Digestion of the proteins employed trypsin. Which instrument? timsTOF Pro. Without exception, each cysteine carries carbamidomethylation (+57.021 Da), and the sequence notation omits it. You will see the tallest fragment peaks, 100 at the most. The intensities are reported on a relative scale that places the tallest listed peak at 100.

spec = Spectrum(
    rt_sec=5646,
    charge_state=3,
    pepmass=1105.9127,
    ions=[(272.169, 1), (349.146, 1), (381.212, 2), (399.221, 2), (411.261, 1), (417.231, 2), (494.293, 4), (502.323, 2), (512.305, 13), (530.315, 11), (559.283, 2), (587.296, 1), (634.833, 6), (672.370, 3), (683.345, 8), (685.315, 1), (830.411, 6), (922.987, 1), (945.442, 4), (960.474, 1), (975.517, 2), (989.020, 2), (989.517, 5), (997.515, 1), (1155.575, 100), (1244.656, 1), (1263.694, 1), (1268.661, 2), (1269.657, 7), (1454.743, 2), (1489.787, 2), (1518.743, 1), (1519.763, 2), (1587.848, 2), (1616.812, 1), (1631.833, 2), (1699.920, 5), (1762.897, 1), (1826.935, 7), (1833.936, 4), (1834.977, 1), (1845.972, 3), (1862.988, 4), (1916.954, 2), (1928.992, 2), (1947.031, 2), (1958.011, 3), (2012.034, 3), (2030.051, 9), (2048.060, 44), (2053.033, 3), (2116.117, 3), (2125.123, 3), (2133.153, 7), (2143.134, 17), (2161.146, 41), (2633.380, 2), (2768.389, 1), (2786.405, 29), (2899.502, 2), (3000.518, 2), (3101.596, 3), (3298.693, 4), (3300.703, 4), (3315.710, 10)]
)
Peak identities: 272.169 [y2]; 399.221 [b4-H2O]; 417.231 [b4]; 502.323 [a5]; 512.305 [b5-H2O]; 530.315 [b5]; 559.283 [internal PIYNA]; 634.833 [y11++]; 672.370 [internal PIYNAI]; 683.345 [y6]; 685.315 [internal PLDFPD]; 830.411 [y7]; 922.987 [b17-H2O++]; 945.442 [y8]; 989.020 [b18++]; 1155.575 [y10]; 1263.694 [b12]; 1268.661 [y11]; 1489.787 [b14]; 1616.812 [y14]; 1699.920 [b16]; 1826.935 [y16]; 1834.977 [a17]; 1862.988 [b17]; 2030.051 [b19-H2O]; 2048.060 [b19]; 2053.033 [y18]; 2133.153 [a20]; 2143.134 [b20-H2O]; 2161.146 [b20]; 2633.380 [b24]; 2768.389 [y25-H2O]; 2786.405 [y25]; 2899.502 [y26]; 3000.518 [y27]; 3101.596 [y28]; 3315.710 [precursor]
Hits:
1. TITTLPALIHSDPEPIYNAIPLDFPDAQPR | confident
Modified residues: none
Theoretical neutral mass: 3314.7187 Da
Bonds covered: 15 of 29
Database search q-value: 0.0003
Source protein: Complement component C9 (c9, A0A6P6K562)
Position in protein: 518-547
Measured neutral mass: 3314.716 Da